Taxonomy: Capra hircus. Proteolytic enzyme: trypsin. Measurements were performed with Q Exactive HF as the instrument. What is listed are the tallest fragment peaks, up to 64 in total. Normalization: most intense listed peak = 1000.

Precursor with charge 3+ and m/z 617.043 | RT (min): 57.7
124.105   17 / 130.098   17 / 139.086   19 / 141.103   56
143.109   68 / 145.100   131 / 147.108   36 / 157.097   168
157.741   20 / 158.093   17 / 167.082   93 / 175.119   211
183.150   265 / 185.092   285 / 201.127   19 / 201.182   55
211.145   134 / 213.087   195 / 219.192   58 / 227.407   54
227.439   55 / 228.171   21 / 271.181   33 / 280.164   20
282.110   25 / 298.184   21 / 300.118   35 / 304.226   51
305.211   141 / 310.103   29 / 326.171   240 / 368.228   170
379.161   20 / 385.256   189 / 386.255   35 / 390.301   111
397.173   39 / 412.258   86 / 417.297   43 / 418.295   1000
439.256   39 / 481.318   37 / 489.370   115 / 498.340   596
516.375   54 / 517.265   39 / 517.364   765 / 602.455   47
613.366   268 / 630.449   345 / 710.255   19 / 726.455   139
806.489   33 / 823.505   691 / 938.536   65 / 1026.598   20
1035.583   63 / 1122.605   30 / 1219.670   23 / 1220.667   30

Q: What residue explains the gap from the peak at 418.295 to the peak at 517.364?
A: Gap: 99.069 | Match: valine (V) | Residue mass: 99.068

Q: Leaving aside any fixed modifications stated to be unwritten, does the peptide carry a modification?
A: Yes, the peptide has an iTRAQ 8-plex tag on the N-terminus.

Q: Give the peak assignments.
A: y1 175.119; y3 385.256; y4 498.340; y5 613.366; y6 726.455; y7 823.505; y7^2+ 412.258; y8 938.536; y9 1035.583; y10 1122.605; y11 1219.670; b1 418.295; b2 517.364; b3 630.449; y1-NH3 158.093; y3-NH3 368.228; y4-NH3 481.318; y5-H2O^2+ 298.184; a1 390.301; a2 489.370; a3 602.455; internal PS-CO 157.097; internal PS-H2O 167.082; internal LP-CO 183.150; internal PS 185.092; internal LP 211.145; internal PD 213.087; internal SPD-H2O 282.110; internal SPD 300.118; internal DPL 326.171; internal PSPD 397.173; internal PLDL 439.256; tag ion 305.211; y11 isotope 1220.667

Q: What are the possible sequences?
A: (itraq8)-LVLPSPDPLDLPLR
Estimated probability: 99%
Lower-ranked matches: none in contention

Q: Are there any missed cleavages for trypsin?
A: No missed sites.

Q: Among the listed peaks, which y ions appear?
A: y1, y3, y4, y5, y6, y7, y8, y9, y10 and y11.

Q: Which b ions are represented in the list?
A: b1, b2 and b3.